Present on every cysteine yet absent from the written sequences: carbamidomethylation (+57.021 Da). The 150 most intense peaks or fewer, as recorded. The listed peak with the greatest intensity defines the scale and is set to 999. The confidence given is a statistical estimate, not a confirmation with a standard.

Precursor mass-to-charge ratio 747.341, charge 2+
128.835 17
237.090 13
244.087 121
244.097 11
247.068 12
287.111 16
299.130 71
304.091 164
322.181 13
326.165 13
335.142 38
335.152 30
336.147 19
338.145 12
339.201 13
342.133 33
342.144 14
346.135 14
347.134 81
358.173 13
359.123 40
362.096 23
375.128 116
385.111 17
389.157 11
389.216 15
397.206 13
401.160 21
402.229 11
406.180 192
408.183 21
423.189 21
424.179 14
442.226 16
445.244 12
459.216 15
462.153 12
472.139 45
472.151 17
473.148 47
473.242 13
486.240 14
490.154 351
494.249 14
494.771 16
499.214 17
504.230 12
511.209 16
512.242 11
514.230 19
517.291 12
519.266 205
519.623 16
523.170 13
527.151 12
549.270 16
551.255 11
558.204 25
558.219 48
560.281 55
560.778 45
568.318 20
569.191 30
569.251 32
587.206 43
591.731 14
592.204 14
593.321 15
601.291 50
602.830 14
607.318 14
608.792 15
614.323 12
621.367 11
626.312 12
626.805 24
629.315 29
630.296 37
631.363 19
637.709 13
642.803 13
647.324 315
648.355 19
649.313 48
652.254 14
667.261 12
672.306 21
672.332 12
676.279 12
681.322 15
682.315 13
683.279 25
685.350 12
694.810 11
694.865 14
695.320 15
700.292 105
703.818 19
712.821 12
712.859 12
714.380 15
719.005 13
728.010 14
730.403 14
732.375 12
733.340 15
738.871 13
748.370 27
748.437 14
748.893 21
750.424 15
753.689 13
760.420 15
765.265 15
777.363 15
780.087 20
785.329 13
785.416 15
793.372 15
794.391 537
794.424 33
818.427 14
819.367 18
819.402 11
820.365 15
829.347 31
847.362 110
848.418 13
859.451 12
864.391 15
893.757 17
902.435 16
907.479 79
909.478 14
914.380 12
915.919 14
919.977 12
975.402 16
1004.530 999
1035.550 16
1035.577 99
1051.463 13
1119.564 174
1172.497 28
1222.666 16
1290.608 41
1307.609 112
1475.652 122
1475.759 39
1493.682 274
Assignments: 335.15 is y2 +CR, 406.18 is y3 +A, 519.27 is y4 +L, 647.32 is y5 +Q, 794.39 is y6 +F, 907.48 is y7 +I, 1004.53 is y8 +P, 1119.56 is y9 +D, 560.28 is y9 2+, 1307.61 is y11 +GM, 244.09 is b3 +DAG, 375.13 is b4 +M, 490.15 is b5 +D, 587.21 is b6 +P, 700.29 is b7 +I, 847.36 is b8 +F, 975.40 is b9 +Q, 389.16 is y3-NH3, 630.30 is y5-NH3, 777.36 is y6-NH3, 494.25 is y8-NH3 2+, 1290.61 is y11-NH3, 681.32 is y12-NH3 2+, 472.15 is b5-H2O, 569.19 is b6-H2O, 829.35 is b8-H2O, 347.13 is a4, 819.37 is a8, 1493.68 is prec, 389.22 is internal IFQ, 560.78 is y9 2+ M+1, 820.37 is a8 M+1
Proposed peptide: DAGMDPIFQLACR 99%
Chemical formula: C63H100N18O20S2
Monoisotopic mass: 1492.6803 Da
Cleavages seen: 10 of 12
Neutral mass: 1492.667 Da
Order taken from the database: D1-A2, C12-R13

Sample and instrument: Protease for the digest: trypsin.